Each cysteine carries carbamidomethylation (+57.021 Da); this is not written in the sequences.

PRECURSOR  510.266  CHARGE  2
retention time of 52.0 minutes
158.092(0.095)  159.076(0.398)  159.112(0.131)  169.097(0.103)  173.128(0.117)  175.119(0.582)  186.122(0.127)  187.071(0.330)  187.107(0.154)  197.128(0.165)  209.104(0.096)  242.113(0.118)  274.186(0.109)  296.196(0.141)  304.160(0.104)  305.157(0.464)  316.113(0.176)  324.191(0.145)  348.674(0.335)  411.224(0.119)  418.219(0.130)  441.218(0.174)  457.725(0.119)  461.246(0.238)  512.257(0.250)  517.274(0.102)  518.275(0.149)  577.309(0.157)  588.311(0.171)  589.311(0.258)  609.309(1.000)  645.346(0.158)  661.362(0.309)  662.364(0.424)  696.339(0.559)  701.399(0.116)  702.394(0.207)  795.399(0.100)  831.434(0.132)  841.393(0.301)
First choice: (pyro)-QLVSPAHER
Certainty: 0.99
Chemical formula: C44H70N14O14 | Theoretical neutral mass: 1018.5196 Da | Intensity explained: 52% | Backbone bonds with an ion: 7 of 8 | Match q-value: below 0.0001 | From protein: Elongation factor G (SPO3533, Q5LMN0) | Residues: 383-391 | Species: Ruegeria pomeroyi
Explained peaks: 609.309 is y5, 175.119 is y1, 696.339 is y6, 305.157 is y5++, 348.674 is y6++, 512.257 is y4, 441.218 is y3, 197.128 is a2, 187.107 is int VS, 324.191 is b3, 296.196 is a3, 159.112 is int VS-CO, 411.224 is b4, 304.160 is y2, 169.097 is int PA, 795.399 is y7, 209.104 is int AH, 158.092 is y1-NH3

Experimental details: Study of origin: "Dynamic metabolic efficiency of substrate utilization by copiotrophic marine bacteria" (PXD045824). Species in the dataset: Alteromonas macleodii and Ruegeria pomeroyi DSS-3. Sample conditions: strain: DSS-3; material: cells; medium: acetate. The proteins were cleaved with trypsin. What were the spectra measured on? Orbitrap Fusion.